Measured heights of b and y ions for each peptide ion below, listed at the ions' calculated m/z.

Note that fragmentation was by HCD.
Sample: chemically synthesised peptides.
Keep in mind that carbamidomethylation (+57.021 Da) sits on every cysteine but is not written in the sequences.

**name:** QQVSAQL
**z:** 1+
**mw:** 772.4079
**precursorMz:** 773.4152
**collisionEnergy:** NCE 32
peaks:
257.124 | 1.000 b2
356.193 | 0.620 b3
260.160 | 0.300 y2
642.321 | 0.210 b6
514.262 | 0.180 b5
443.225 | 0.100 b4
331.198 | 0.080 y3
$$$$

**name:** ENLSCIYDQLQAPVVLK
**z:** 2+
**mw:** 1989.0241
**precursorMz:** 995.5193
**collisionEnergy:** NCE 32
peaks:
555.386 | 1.000 y5
1273.715 | 0.790 y11
244.093 | 0.590 b2
626.424 | 0.500 y6
1110.652 | 0.380 y10
357.177 | 0.260 b3
867.566 | 0.260 y8
260.197 | 0.250 y2
359.265 | 0.220 y3
754.482 | 0.220 y7
1386.799 | 0.210 y12
995.625 | 0.180 y9
1633.862 | 0.150 y14
147.113 | 0.130 y1
1546.830 | 0.130 y13
717.324 | 0.080 b6
604.240 | 0.070 b5
444.209 | 0.060 b4
880.387 | 0.060 b7
458.334 | 0.020 y4
1435.652 | 0.020 b12
$$$$

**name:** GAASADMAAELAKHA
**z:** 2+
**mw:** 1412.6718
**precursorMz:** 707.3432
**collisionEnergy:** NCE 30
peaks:
200.103 | 1.000 b3
810.447 | 0.610 y8
227.114 | 0.590 y2
739.410 | 0.540 y7
1056.514 | 0.410 y10
941.487 | 0.370 y9
668.373 | 0.310 y6
643.314 | 0.300 y13²⁺
539.330 | 0.240 y5
426.246 | 0.230 y4
607.795 | 0.230 y12²⁺
473.199 | 0.200 b6
662.819 | 0.190 b14²⁺
355.209 | 0.180 y3
358.172 | 0.140 b5
129.066 | 0.130 b2
604.240 | 0.130 b7
1214.583 | 0.120 y12
875.356 | 0.100 b10
$$$$

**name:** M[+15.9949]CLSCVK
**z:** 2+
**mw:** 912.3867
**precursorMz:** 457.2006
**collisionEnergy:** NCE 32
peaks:
493.244 | 1.000 y4
606.328 | 0.620 y5
147.113 | 0.270 y1
766.359 | 0.270 y6
308.073 | 0.260 b2
406.212 | 0.210 y3
246.181 | 0.200 y2
421.157 | 0.100 b3
383.683 | 0.030 y6²⁺
508.189 | 0.020 b4
668.220 | 0.010 b5
$$$$

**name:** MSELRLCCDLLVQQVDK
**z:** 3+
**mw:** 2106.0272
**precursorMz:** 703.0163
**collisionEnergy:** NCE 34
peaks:
1165.480 | 1.000 b9
716.394 | 0.990 y6
617.325 | 0.650 y5
262.140 | 0.560 y2
829.478 | 0.560 y7
147.113 | 0.550 y1
988.501 | 0.460 y16²⁺
489.267 | 0.440 y4
361.208 | 0.360 y3
219.080 | 0.350 b2
890.422 | 0.310 b7
1278.564 | 0.270 b10
583.244 | 0.260 b9²⁺
730.392 | 0.190 b6
944.985 | 0.180 y15²⁺
942.562 | 0.170 y8
348.122 | 0.140 b3
880.463 | 0.130 y14²⁺
823.921 | 0.110 y13²⁺
1391.648 | 0.090 b11
415.243 | 0.060 y7²⁺
$$$$

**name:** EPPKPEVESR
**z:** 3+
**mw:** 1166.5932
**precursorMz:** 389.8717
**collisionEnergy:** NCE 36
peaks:
716.357 | 1.000 y6
262.151 | 0.360 y2
490.262 | 0.260 y4
391.194 | 0.200 y3
227.103 | 0.160 b2
619.305 | 0.160 y5
175.119 | 0.130 y1
358.682 | 0.120 y6²⁺
422.730 | 0.040 y7²⁺
452.250 | 0.020 b4
844.452 | 0.020 y7
$$$$

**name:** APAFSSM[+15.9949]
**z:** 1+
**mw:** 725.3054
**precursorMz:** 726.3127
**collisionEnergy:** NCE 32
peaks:
240.134 | 1.000 b3
169.097 | 0.820 b2
253.085 | 0.670 y2
166.053 | 0.590 y1
387.203 | 0.580 b4
340.117 | 0.360 y3
655.276 | 0.330 y6
487.186 | 0.300 y4
474.235 | 0.280 b5
$$$$

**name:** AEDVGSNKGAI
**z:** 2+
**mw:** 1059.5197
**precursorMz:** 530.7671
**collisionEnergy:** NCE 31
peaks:
646.352 | 1.000 y7
316.114 | 0.970 b3
201.087 | 0.550 b2
860.447 | 0.490 y9
745.420 | 0.210 y8
132.102 | 0.190 y1
929.432 | 0.170 b10
589.330 | 0.130 y6
415.182 | 0.090 b4
858.395 | 0.070 b9
388.255 | 0.060 y4
502.298 | 0.060 y5
203.139 | 0.040 y2
373.214 | 0.020 y8²⁺
429.701 | 0.020 b9²⁺
465.220 | 0.020 b10²⁺
472.204 | 0.020 b5
430.727 | 0.010 y9²⁺
559.236 | 0.010 b6
801.374 | 0.010 b8
989.490 | 0.010 y10
$$$$

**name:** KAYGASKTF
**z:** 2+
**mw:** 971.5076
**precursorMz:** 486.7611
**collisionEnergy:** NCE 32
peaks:
267.134 | 1.000 y2
706.388 | 0.923 b7
773.383 | 0.846 y7
166.086 | 0.769 y1
844.420 | 0.654 y8
578.293 | 0.577 b6
395.229 | 0.538 y3
610.320 | 0.500 y6
404.222 | 0.423 b8²⁺
200.139 | 0.385 b2
491.261 | 0.308 b5
482.261 | 0.231 y4
363.203 | 0.192 b3
807.436 | 0.115 b8
387.195 | 0.077 y7²⁺
420.224 | 0.077 b4
553.298 | 0.077 y5
$$$$

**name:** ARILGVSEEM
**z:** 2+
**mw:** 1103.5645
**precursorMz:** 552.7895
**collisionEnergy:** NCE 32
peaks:
826.478 | 1.000 b8
150.058 | 0.740 y1
610.404 | 0.700 b6
955.521 | 0.580 b9
697.436 | 0.350 b7
511.335 | 0.190 b5
454.314 | 0.160 b4
279.101 | 0.100 y2
228.146 | 0.070 b2
341.230 | 0.040 b3
495.176 | 0.030 y4
413.743 | 0.020 b8²⁺
478.264 | 0.020 b9²⁺
349.221 | 0.010 b7²⁺
$$$$

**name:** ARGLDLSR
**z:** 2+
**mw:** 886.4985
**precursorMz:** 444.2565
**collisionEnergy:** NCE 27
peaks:
513.278 | 1.000 b5
375.235 | 0.930 y3
660.367 | 0.420 y6
175.119 | 0.290 y1
713.394 | 0.200 b7
626.362 | 0.160 b6
228.146 | 0.120 b2
490.262 | 0.090 y4
408.738 | 0.050 y7²⁺
262.151 | 0.040 y2
398.251 | 0.030 b4
603.346 | 0.030 y5
285.167 | 0.010 b3
$$$$

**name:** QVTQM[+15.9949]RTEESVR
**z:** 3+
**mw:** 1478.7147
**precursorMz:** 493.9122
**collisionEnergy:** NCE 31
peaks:
626.801 | 1.000 y10²⁺
512.248 | 0.477 y8²⁺
576.277 | 0.352 y9²⁺
490.262 | 0.193 y4
438.730 | 0.182 y7²⁺
361.219 | 0.125 y3
676.335 | 0.125 y11²⁺
175.119 | 0.114 y1
619.305 | 0.102 y5
720.352 | 0.068 y6
228.134 | 0.057 b2
274.187 | 0.023 y2
329.182 | 0.023 b3
$$$$

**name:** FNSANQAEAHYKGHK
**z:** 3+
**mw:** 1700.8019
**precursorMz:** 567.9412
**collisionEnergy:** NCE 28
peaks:
720.853 | 1.000 y13²⁺
641.818 | 0.310 y11²⁺
777.874 | 0.310 y14²⁺
262.119 | 0.240 b2
677.337 | 0.230 y12²⁺
520.767 | 0.090 y9²⁺
584.797 | 0.070 y10²⁺
349.151 | 0.050 b3
341.193 | 0.040 y3
1040.527 | 0.040 y9
147.113 | 0.030 y1
420.727 | 0.030 y7²⁺
632.352 | 0.030 y5
840.448 | 0.030 y7
969.490 | 0.030 y8
469.288 | 0.020 y4
485.249 | 0.020 y8²⁺
284.172 | 0.010 y2
$$$$